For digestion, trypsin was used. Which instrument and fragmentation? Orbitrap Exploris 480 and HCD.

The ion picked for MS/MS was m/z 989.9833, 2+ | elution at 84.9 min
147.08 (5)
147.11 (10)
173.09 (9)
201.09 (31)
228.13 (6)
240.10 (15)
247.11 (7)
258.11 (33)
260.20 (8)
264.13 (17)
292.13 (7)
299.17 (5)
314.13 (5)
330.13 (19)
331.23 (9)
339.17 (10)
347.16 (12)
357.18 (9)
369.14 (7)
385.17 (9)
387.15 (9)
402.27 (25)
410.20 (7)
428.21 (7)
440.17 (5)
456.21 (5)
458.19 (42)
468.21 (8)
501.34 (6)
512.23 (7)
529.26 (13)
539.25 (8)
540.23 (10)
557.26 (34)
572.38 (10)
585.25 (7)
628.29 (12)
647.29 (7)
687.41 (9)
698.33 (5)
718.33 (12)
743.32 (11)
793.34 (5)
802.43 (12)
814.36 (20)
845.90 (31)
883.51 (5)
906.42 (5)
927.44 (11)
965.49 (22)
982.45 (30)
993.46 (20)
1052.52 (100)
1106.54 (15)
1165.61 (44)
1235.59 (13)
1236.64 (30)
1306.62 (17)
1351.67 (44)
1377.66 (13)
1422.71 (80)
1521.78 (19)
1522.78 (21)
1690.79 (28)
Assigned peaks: 1052.52: y10; 1422.71: y14; 1165.61: y11; 1351.67: y13; 458.19: b4; 557.26: b5; 258.11: EQ internal; 201.09: b2; 1236.64: y12; 402.27: y4; 965.49: y9; 1522.78: y15 isotope; 814.36: b8; 1521.78: y15; 330.13: b3; 240.10: EQ-H2O internal; 529.26: a5; 628.29: b6; 802.43: y8; 927.44: b9; 743.32: b7; 572.38: y6; 147.11: y1; 339.17: EQV-H2O internal; 540.23: b5-NH3; 331.23: y3; 387.15: EEQ internal; 687.41: y7; 173.09: a2; 357.18: EQV internal; 260.20: y2; 539.25: b5-H2O; 369.14: EEQ-H2O internal; 428.21: EQVA internal; 501.34: y5; 228.13: QV internal; 299.17: QVA internal
Best match: AEEQVADAISYDDAVAALK (firm, 99%)
Mods: none | Calculated monoisotopic mass: 1977.9531 Da | Mass error: -0.5 ppm | Share of listed intensity explained: 71% | Cleavages seen: 17 of 18 | Order taken from the database: A1-E2